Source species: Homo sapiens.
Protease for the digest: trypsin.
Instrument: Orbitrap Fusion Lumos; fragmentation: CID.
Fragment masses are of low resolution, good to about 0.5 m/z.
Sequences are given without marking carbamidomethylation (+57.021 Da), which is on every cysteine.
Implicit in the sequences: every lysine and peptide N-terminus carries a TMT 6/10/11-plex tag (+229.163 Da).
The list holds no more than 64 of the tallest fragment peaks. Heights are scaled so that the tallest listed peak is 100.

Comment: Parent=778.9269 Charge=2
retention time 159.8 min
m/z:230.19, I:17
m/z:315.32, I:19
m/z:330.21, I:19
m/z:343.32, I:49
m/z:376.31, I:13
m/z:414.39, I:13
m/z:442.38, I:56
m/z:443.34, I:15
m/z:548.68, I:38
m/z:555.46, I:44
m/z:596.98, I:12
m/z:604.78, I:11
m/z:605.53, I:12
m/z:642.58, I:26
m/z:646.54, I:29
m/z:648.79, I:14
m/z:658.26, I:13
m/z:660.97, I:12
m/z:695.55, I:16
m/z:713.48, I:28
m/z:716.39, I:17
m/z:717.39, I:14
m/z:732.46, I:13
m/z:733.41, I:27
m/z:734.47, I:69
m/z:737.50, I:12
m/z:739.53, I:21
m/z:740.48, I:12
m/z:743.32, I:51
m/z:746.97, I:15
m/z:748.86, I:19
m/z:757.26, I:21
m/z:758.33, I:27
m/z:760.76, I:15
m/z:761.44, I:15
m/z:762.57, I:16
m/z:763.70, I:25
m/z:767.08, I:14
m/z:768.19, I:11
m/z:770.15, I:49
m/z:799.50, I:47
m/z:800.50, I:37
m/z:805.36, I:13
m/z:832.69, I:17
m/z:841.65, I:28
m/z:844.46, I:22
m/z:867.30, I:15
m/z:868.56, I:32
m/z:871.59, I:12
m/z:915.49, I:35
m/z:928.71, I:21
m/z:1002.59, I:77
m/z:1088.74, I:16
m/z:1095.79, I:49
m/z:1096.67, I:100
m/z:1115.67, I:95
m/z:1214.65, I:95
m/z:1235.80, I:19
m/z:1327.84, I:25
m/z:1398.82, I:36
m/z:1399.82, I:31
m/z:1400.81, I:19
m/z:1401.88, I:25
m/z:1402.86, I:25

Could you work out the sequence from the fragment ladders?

The precursor ion at m/z 778.9269 carries charge 2+, so its neutral mass is 1555.839 Da.

y series | from C-terminus | start H2O + H+ (19.018):
y ion 716.39: +697.37 = a stretch that the mass alone does not identify
y ion 844.46: +128.07 = Q
y ion 915.49: +71.03 = A
y ion 1002.59: +87.10 = S
y ion 1115.67: +113.08 = L/I
y ion 1214.65: +98.98 = V
From the final y ion to the whole peptide (MH+): 342.20 = L/I with the terminal +229.16

From a start of one proton (1.007), the b ions read from the N-terminal end:
b1 343.32: +342.31 = L/I with the terminal +229.16
b2 442.38: +99.06 = V
b3 555.46: +113.08 = L/I
b4 642.58: +87.12 = S
b5 713.48: +70.90 = A
b6 841.65: +128.17 = Q
b7 928.71: +87.06 = S
b8 1088.74: +160.03 = C(+57.02)
b9 1235.80: +147.06 = F
From the last b ion to the whole peptide (MH+ - H2O): 303.04 = tentatively F + R, or M(+15.99) + R, order unknown

These steps get as far as LVLSAQSCF(303.04 Da), leaving the gaps open. L = Leu or Ile.

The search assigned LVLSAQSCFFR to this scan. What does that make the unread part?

303.04 Da is FR, whose residues add up to 303.170.
Calculated mass 1555.838 Da; observed 1555.839 Da.

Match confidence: 0.99
Peak annotations: 315.32 a1, 343.32 b1, 414.39 a2, 442.38 b2, 443.34 b2 iso1, 555.46 b3, 642.58 b4, 695.55 b5-H2O, 713.48 b5, 716.39 y5, 770.15 parent-H2O^2, 841.65 b6, 844.46 y6, 915.49 y7, 928.71 b7, 1002.59 y8, 1088.74 b8, 1115.67 y9, 1214.65 y10, 1235.80 b9